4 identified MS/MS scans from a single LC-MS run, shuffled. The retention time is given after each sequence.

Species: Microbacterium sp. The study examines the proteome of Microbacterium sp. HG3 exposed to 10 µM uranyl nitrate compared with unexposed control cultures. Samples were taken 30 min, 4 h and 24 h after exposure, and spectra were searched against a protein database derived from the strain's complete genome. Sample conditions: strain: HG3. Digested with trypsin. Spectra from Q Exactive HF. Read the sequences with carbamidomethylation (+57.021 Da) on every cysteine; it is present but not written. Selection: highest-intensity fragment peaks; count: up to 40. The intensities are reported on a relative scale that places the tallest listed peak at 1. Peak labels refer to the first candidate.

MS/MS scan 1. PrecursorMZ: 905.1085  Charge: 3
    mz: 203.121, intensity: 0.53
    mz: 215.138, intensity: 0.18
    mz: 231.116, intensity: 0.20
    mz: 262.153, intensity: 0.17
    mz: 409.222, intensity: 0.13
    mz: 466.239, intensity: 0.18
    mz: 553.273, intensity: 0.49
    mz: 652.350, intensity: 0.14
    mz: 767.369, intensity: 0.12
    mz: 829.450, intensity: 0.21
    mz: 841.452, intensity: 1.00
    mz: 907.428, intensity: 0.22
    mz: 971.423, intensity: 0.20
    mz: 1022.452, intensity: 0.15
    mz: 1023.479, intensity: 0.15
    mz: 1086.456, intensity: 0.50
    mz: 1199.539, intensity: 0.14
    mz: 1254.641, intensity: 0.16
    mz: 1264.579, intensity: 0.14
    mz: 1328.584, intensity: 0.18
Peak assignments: y2 +SR (262.15), y3 +F (409.22), y4 +G (466.24), y5 +S (553.27), y6 +V (652.35), y7 +D (767.37), y9 +GM[Oxidation] (971.42), y10 +D (1086.46), y11 +I (1199.54), y12 +E (1328.58), b2 +MV (231.12), b7 (829.45), y9-CH4SO (907.43), y10-CH4SO (1022.45), y12-CH4SO (1264.58), b12-H2O (1254.64), a2 (203.12), int(TI) (215.14)
Interpretation: MVLKLEDPTSGTIEIDGM[Oxidation]DVSGFSR
P(correct): 99%
Next best: none in contention
RT: 87.0 min

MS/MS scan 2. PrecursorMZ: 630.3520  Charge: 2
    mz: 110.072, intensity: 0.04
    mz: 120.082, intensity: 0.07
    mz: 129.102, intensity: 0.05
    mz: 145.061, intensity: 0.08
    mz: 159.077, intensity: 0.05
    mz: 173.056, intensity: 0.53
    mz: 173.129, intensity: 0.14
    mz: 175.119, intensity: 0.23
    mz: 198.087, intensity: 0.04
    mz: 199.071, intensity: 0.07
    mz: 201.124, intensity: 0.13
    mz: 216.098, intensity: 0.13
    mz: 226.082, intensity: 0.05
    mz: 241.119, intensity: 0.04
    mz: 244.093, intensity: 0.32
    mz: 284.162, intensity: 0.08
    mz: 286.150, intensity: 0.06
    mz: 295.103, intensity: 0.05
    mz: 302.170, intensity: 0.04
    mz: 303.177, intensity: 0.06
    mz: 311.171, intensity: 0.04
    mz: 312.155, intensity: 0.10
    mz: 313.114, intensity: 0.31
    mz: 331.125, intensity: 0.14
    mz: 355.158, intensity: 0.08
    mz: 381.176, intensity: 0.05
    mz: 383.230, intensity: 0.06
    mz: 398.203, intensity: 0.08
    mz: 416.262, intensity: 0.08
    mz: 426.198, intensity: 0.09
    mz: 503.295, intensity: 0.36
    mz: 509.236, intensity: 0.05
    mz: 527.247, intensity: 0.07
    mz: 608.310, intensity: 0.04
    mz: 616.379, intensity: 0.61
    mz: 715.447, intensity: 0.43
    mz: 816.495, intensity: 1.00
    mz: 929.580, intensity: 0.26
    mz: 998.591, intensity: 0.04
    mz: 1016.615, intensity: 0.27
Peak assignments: y1 +R (175.12), y2 +Q (303.18), y3 +L (416.26), y4 +S (503.30), y5 +I (616.38), y6 +V (715.45), y7 +T (816.50), y8 +L (929.58), y9 +S (1016.62), b2 +DG (173.06), b3 +A (244.09), b4 +S (331.13), y2-NH3 (286.15), b3-H2O (226.08), b4-H2O (313.11), b5-H2O (426.20), b6-H2O (527.25), a2 (145.06), a3 (216.10), int(AS) (159.08), int(SL-CO) (173.13), int(SL) (201.12), int(SLT-H2O) (284.16), int(SLT) (302.17)
Interpretation: DGASLTVISLQR
P(correct): 99%
Next best: none in contention
RT: 68.5 min

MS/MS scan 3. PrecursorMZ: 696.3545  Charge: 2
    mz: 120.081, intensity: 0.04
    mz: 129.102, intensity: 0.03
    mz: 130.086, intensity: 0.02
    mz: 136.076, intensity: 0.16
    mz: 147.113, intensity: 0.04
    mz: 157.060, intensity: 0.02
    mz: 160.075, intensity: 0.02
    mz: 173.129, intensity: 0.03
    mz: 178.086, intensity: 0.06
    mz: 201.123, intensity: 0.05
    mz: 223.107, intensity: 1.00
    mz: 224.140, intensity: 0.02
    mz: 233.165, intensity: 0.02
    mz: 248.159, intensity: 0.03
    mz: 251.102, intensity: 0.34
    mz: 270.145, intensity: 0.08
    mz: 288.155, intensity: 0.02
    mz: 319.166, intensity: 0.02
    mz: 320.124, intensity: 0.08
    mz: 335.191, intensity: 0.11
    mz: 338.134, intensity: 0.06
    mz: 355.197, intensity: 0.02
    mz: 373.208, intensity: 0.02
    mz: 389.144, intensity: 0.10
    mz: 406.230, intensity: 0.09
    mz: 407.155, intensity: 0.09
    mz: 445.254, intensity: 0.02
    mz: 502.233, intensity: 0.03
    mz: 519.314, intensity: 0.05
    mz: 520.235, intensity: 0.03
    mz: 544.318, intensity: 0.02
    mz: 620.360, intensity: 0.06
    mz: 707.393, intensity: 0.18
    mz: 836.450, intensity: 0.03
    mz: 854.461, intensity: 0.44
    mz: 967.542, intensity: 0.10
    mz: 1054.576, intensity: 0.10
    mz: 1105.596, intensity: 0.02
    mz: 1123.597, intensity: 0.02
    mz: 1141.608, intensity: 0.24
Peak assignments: y1 +K (147.11), y2 +T (248.16), y3 +S (335.19), y4 +A (406.23), y5 +L (519.31), y6 +T (620.36), y7 +S (707.39), y8 +F (854.46), y9 +I (967.54), y10 +S (1054.58), y11 +S (1141.61), b2 +SY (251.10), b3 +S (338.13), y1-H2O (129.10), y1-NH3 (130.09), y8-H2O (836.45), y11-H2O (1123.60), b3-H2O (320.12), b4-H2O (407.16), b5-H2O (520.24), a2 (223.11), int(SI-CO) (173.13), int(SI) (201.12), int(SSI-H2O) (270.15), int(SSI) (288.16), int(STLA) (373.21), F immonium (120.08), Y immonium (136.08)
Interpretation: SYSSIFSTLASTK
P(correct): 99%
Next best: none in contention
RT: 79.0 min

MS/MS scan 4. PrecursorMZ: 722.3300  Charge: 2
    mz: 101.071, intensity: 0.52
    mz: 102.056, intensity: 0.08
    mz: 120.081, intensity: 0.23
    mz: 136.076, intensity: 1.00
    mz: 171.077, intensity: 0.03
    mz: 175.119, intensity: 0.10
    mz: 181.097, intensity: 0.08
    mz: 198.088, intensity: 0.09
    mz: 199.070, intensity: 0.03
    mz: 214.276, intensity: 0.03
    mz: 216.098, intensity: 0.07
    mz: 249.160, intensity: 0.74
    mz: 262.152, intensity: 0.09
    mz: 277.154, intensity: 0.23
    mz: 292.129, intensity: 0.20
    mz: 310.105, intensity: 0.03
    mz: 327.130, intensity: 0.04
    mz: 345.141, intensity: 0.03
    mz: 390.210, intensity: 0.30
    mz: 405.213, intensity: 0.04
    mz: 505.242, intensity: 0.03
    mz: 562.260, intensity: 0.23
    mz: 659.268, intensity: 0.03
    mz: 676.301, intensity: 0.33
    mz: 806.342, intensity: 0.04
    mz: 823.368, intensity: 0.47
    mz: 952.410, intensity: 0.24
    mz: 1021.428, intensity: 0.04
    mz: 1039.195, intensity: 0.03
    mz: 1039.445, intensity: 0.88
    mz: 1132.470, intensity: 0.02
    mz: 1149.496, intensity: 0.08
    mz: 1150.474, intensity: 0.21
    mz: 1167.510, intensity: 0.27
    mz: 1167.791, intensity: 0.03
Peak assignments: y1 +R (175.12), y2 +S (262.15), y3 +Q (390.21), y4 +D (505.24), y5 +G (562.26), y6 +N (676.30), y7 +F (823.37), y8 +E (952.41), y9 +S (1039.45), y10 +Q (1167.51), b2 +LY (277.15), b3 +Q (405.21), y6-NH3 (659.27), y7-NH3 (806.34), y9-H2O (1021.43), y10-H2O (1149.50), y10-NH3 (1150.47), a2 (249.16), int(QS-H2O) (198.09), int(QS) (216.10), int(YQ) (292.13), int(QSE-H2O) (327.13), int(QSE) (345.14), Q immonium (101.07), E immonium (102.06), F immonium (120.08), Y immonium (136.08)
Interpretation: LYQSEFNGDQSR
P(correct): 99%
Next best: none in contention
RT: 28.6 min